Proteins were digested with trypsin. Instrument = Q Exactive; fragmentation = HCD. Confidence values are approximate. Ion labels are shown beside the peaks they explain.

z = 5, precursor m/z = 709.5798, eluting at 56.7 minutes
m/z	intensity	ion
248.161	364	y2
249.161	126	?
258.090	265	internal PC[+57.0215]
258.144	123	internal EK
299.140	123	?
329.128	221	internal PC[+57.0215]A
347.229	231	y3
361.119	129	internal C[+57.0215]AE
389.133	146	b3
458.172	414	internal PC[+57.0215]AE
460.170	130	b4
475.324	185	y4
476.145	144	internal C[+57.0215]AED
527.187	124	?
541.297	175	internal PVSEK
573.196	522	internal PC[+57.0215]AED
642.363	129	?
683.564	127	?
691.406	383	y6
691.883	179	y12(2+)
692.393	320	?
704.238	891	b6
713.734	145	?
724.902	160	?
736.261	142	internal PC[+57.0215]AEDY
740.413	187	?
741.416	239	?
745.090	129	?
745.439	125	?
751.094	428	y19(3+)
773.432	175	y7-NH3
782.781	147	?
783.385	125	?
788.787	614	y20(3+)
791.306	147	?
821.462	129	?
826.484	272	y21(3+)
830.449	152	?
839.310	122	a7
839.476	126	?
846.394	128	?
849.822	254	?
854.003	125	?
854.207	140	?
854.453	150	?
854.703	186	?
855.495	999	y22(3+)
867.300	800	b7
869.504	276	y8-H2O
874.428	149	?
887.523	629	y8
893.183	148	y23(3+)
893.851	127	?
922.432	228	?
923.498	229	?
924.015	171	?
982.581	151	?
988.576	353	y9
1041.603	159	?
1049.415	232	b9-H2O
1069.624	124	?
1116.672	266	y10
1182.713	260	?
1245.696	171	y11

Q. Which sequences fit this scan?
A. MPC[+57.0215]AEDYLSLILNRLC[+57.0215]VLHEKTPVSEKVTK
Estimated confidence: near certain, 99%

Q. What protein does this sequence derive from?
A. Albumin (ALB, B0JYQ0), residues 469 to 498.

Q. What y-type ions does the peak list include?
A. y2, y3, y4, y6, y8, y9, y10, y11, y12, y19, y20, y21, y22 and y23.

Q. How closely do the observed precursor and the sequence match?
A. Theory gives m/z 709.5733; the error is then +9.2 ppm.

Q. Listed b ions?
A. b3, b4, b6 and b7.